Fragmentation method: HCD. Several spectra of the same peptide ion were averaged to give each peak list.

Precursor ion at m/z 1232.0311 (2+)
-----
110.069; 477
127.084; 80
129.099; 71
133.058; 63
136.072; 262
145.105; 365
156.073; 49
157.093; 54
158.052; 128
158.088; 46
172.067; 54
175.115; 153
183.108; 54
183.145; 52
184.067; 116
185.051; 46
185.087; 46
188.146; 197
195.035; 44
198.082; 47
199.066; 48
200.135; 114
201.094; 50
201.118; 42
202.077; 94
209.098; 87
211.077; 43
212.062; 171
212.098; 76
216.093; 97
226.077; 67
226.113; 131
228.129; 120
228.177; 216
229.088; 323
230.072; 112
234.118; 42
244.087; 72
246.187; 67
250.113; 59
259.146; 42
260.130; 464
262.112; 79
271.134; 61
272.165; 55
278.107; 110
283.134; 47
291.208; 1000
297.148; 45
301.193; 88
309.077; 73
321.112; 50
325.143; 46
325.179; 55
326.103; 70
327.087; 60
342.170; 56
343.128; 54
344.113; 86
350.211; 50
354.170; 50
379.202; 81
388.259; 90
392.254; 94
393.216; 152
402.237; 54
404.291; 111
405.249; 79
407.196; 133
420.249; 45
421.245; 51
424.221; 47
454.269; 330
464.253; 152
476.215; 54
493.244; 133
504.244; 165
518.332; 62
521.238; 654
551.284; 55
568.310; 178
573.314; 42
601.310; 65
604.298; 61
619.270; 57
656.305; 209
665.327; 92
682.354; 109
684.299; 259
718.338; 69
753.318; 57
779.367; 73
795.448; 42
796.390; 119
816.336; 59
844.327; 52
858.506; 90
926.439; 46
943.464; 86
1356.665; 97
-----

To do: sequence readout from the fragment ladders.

The precursor appears at m/z 1232.0311 with charge 2+; its neutral mass is 2462.048 Da.

y ladder from the C-terminus, baseline water + proton = 19.018:
y1 291.208: +272.190 = K(+144.10)
y2 454.269: +163.061 = Y
y3 568.310: +114.041 = N
y4 682.354: +114.044 = N
y5 796.390: +114.036 = N
y6 943.464: +147.074 = F
Step from the final y ion to the whole peptide (MH+): 1519.59 = unidentified residues

b ions read from the N-terminal end; the starting point is a proton (1.007):
b1 260.130: +259.123 = D with the terminal +144.10
b2 407.196: +147.066 = F
b3 521.238: +114.042 = N
b4 684.299: +163.061 = Y
b 844.327: +160.028 = a gap that could be C + G

Joining the ladders at b 844.327 and y 943.464: 676.27 = unidentified residues

From these steps alone: (itraq4)-DFNY{160.028}{676.27}FNNNYK(itraq4).

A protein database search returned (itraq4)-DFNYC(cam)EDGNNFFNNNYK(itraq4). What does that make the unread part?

The gap of 160.028 is C(cam), calculated 160.031.
The gap of 676.27 is EDGNNF, calculated 676.245.
Whole peptide: calculated 2462.048 Da, measured 2462.048.

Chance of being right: 0.99
Fragment ions: 291.208 y1; 454.269 y2; 568.310 y3; 682.354 y4; 796.390 y5; 943.464 y6; 260.130 b1; 407.196 b2; 521.238 b3; 684.299 b4; 844.327 b5; 551.284 y3-17; 665.327 y4-17; 779.367 y5-17; 926.439 y6-17; 379.202 a2; 493.244 a3; 656.305 a4; 816.336 a5; 343.128 int(NNN); 136.072 immonium Y; 145.105 cleaved tag